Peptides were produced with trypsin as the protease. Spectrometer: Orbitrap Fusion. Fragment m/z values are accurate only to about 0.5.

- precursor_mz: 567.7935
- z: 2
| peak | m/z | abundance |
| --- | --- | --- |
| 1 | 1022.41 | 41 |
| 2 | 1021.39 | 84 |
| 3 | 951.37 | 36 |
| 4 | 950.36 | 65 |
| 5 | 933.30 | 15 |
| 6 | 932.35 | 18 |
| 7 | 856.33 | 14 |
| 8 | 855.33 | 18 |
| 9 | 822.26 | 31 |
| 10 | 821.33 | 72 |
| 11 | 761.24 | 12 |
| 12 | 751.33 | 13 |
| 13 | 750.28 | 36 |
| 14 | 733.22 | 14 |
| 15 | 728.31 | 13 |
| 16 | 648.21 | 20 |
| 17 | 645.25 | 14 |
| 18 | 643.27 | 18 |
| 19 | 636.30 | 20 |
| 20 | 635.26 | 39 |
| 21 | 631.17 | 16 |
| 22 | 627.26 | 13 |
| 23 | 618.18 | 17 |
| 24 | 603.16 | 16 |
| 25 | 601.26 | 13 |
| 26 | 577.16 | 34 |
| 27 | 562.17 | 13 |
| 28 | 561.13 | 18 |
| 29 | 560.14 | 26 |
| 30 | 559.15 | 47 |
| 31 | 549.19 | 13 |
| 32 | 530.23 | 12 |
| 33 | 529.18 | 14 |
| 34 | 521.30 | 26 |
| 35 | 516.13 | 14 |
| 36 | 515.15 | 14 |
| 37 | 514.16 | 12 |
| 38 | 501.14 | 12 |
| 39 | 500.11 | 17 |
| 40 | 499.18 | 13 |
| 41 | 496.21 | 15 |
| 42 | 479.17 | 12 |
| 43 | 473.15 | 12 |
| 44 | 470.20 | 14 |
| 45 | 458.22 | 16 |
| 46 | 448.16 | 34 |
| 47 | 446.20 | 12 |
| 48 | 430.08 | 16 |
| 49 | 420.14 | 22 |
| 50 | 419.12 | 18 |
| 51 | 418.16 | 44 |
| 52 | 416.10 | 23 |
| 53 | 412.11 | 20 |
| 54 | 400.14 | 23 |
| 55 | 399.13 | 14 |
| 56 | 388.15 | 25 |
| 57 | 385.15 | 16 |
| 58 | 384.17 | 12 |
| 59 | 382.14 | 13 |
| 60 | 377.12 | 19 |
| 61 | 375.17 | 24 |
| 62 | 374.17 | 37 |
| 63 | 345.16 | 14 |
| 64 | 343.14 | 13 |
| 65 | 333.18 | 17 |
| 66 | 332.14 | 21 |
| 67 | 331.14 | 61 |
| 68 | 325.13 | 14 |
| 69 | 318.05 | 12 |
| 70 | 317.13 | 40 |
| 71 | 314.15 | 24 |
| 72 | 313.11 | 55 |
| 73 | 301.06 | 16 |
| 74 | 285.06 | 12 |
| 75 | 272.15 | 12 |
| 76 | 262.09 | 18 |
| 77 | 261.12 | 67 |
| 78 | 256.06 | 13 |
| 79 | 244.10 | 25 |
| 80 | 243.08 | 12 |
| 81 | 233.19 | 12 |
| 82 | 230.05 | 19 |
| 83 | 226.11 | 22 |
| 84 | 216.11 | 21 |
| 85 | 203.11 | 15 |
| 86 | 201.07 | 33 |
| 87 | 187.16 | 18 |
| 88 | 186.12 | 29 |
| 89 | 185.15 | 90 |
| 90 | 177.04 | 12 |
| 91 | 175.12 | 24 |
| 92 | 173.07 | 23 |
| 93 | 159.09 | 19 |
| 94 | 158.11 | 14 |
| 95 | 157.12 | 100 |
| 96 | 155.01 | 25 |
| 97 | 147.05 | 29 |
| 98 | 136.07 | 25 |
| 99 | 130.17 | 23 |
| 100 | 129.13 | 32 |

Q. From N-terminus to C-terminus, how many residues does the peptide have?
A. 10 residues in total.

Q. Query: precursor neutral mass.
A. The value is 1133.572 Da, the product of (m/z − 1.00728) and 2.

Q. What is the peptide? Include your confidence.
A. IAEADNFINK (confidence 99%)

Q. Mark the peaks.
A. 157.12 -> a2, 185.15 -> b2, 1021.39 -> y9, 821.33 -> y7, 261.12 -> y2, 950.36 -> y8, 1022.41 -> y9 M+1, 635.26 -> y5, 374.17 -> y3, 951.37 -> y8 M+1, 750.28 -> y6, 129.13 -> y1-H2O, 822.26 -> y7 M+1, 147.05 -> y1, 521.30 -> y4, 244.10 -> y2-NH3, 636.30 -> y5 M+1, 932.35 -> y8-H2O, 500.11 -> b5, 385.15 -> b4, 751.33 -> y6 M+1, 243.08 -> y2-H2O, 761.24 -> b7

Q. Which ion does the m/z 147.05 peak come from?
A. The identity of the m/z 147.05 peak is y1: the last residue (K), charge 1+.

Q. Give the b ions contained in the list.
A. b2, b4, b5 and b7.

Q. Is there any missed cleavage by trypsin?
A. Zero missed sites.

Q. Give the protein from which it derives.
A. ABC transporter related (Tery_0828, Q117T2), residues 466 to 475.